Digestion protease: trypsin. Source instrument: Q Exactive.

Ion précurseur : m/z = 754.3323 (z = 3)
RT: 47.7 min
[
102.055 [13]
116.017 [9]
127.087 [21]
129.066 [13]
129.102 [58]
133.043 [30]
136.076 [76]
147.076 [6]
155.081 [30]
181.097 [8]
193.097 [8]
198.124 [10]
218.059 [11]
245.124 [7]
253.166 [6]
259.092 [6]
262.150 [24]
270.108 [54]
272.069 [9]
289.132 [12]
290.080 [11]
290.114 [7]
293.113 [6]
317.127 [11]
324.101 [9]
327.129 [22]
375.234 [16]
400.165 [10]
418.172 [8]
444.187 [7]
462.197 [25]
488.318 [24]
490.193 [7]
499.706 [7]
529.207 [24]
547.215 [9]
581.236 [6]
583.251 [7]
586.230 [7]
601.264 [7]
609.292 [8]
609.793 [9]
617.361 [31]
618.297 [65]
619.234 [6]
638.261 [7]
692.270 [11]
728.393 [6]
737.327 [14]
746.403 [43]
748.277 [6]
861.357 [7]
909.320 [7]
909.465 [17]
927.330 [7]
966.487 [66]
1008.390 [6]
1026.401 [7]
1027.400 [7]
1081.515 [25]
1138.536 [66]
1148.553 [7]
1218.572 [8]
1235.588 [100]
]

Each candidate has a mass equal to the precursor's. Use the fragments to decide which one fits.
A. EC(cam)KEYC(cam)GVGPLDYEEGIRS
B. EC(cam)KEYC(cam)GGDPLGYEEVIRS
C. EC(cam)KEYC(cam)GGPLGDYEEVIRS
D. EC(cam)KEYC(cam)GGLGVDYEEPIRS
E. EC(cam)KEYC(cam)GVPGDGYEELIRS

(E)
The matched b and y ions number 10 for A, 6 for B, 6 for C, 6 for D and 16 for E.

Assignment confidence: 99%
What each peak is:
- y2, 262.150
- y3, 375.234
- y4, 488.318
- y5, 617.361
- y6, 746.403
- y7, 909.465
- y8, 966.487
- y9, 1081.515
- y10, 1138.536
- y11, 1235.588
- y11(2+), 618.297
- b2, 290.080
- b3, 418.172
- b4, 547.215
- b7, 927.330
- b8, 1026.401
- y2-NH3, 245.124
- y6-H2O, 728.393
- y11-NH3, 1218.572
- y11-H2O(2+), 609.292
- b2-H2O, 272.069
- b3-H2O, 400.165
- b4-H2O, 529.207
- b5-H2O, 692.270
- b7-H2O, 909.320
- b8-H2O, 1008.390
- a1, 102.055
- internal PG-CO, 127.087
- internal PG, 155.081
- internal C(cam)G, 218.059
- internal EE, 259.092
- internal PGD, 270.108
- internal C(cam)K, 289.132
- internal EY, 293.113
- internal C(cam)GV, 317.127
- internal YC(cam), 324.101
- internal PGDG, 327.129
- internal PGDGY, 490.193
- internal C(cam)KEY, 581.236
- internal PGDGYE, 619.234
- Imm-C(cam), 133.043
- Imm-Y, 136.076
- y11-H2O(2+)+i, 609.793
- b8+i, 1027.400